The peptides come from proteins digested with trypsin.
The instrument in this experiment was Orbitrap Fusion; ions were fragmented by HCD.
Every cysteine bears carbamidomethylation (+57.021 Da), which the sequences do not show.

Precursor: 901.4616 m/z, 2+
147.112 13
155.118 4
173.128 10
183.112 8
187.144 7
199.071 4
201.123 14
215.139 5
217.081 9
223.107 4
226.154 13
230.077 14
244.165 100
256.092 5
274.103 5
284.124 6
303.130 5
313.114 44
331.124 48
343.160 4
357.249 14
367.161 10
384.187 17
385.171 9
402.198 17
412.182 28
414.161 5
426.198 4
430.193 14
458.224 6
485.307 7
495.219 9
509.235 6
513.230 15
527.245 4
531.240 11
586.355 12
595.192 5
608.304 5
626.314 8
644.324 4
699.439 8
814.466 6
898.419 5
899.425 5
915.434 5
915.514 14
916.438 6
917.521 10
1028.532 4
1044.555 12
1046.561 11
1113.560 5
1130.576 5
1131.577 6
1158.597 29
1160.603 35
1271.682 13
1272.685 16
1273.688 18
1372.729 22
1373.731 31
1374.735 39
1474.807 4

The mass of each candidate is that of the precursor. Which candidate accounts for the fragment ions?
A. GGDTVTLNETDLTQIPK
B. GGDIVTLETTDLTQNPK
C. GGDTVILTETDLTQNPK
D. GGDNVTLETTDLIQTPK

A
Matched b and y ion counts: 17 for A, 4 for B, 6 for C and 7 for D.

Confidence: 99%
Explained peaks:
147.11: y1
173.13: internal TV-CO
183.11: internal TV-H2O
187.14: internal TL-CO
199.07: internal DT-H2O
201.12: internal TV
215.14: internal TL
217.08: internal DT
226.15: y2-H2O
230.08: b3
244.17: y2
256.09: internal GDT-H2O
274.10: internal GDT
303.13: a4
313.11: b4-H2O
331.12: b4
357.25: y3
402.20: a5
412.18: b5-H2O
430.19: b5
458.22: internal TLNE
485.31: y4
513.23: b6-H2O
531.24: b6
586.36: y5
626.31: b7-H2O
644.32: b7
699.44: y6
814.47: y7
915.51: y8
1044.56: y9
1158.60: y10
1271.68: y11
1272.69: y11 M+1
1273.69: y11 M+2
1372.73: y12
1373.73: y12 M+1
1374.74: y12 M+2